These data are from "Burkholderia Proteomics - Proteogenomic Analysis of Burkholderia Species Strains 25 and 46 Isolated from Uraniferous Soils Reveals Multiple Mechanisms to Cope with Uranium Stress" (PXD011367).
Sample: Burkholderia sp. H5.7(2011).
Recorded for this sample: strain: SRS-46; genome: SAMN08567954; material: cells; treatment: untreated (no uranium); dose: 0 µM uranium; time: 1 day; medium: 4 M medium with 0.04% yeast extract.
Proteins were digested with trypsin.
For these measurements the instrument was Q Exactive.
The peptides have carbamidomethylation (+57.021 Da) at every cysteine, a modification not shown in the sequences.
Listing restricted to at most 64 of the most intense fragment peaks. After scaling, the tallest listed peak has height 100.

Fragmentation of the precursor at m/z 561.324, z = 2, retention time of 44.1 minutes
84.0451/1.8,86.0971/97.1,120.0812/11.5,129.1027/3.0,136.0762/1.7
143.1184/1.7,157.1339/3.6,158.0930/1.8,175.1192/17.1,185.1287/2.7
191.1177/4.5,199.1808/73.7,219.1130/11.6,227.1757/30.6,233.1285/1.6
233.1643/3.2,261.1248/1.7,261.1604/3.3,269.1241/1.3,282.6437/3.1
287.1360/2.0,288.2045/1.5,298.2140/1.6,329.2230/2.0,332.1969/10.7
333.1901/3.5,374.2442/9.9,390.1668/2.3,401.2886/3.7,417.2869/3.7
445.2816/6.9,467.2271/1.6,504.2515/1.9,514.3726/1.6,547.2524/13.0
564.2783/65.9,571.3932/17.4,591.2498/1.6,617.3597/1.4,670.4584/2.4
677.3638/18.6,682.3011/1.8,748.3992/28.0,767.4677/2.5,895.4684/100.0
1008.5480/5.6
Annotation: y1 +R (175.1192); y3 +YE (467.2271); y4 +P (564.2783); y4++ (282.6437); y5 +I (677.3638); y6 +A (748.3992); y7 +F (895.4684); y8 +I (1008.5480); b2 +II (227.1757); b3 +F (374.2442); b4 +A (445.2816); y1-NH3 (158.0930); y2-NH3 (287.1360); y4-NH3 (547.2524); a2 (199.1808); a4 (417.2869); int AI-CO (157.1339); int AI (185.1287); int FA-CO (191.1177); int FA (219.1130); int PY-CO (233.1285); int IF-CO (233.1643); int PY (261.1248); int IF (261.1604); int IFA (332.1969); int PYE (390.1668); E-H2O immonium (84.0451); L/I immonium (86.0971); F immonium (120.0812); Y immonium (136.0762)
Peptide: IIFAIPYER
Confidence: 99%
Mods: none
Calculated monoisotopic mass: 1120.6281 Da
Matched intensity: 92%
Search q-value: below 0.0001
Neutral mass: 1120.633 Da
Residues the ladder does not order: Y7-E8
Likely interfering peptide: LLDQGQAGDNVGILLR/3 at m/z 561.31, with y2 (288.2045); y3 (401.2886); y4 (514.3726); y5 (571.3932); y6 (670.4584)